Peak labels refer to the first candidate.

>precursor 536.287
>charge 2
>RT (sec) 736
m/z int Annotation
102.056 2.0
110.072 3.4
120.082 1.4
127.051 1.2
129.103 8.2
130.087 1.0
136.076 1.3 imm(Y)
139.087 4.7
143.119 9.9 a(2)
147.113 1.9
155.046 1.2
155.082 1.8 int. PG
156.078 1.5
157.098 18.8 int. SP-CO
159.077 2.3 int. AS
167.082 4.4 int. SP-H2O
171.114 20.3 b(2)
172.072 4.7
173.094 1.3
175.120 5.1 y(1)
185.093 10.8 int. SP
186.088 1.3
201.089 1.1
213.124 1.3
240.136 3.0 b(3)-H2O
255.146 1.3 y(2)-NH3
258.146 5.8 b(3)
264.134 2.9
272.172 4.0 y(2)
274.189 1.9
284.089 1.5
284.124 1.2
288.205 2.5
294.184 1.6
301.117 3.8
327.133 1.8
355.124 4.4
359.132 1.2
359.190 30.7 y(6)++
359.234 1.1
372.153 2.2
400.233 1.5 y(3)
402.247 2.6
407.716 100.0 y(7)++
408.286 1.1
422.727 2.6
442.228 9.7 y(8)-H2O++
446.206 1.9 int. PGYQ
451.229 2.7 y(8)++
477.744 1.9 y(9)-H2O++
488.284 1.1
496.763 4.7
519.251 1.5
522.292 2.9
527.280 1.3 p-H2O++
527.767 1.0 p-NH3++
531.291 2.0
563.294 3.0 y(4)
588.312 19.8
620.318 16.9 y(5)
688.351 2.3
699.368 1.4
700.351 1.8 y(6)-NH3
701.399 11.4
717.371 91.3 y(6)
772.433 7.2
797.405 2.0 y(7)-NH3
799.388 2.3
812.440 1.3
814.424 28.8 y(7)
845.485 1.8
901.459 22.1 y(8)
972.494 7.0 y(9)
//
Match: VASPPGYQPR 0.99
Modifications: none | Chemical formula: C48H74N14O14 | Calculated mass: 1070.5509 Da | Bond coverage: 9 of 9

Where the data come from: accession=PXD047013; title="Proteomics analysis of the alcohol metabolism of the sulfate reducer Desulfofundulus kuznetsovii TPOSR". Sample origin: Desulfofundulus sp. TPOSR. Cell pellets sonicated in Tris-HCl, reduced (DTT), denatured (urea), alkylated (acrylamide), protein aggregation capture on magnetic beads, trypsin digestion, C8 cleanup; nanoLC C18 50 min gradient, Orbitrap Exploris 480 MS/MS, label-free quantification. Sample conditions: strain: TPOSR (DSM 110707); genome: GCF_011393055.1; material: cells; treatment: methanol (20 mM) as electron donor; time: mid-exponential phase. Proteins were digested with trypsin. Fragmentation by HCD; spectra measured on Orbitrap Exploris 480.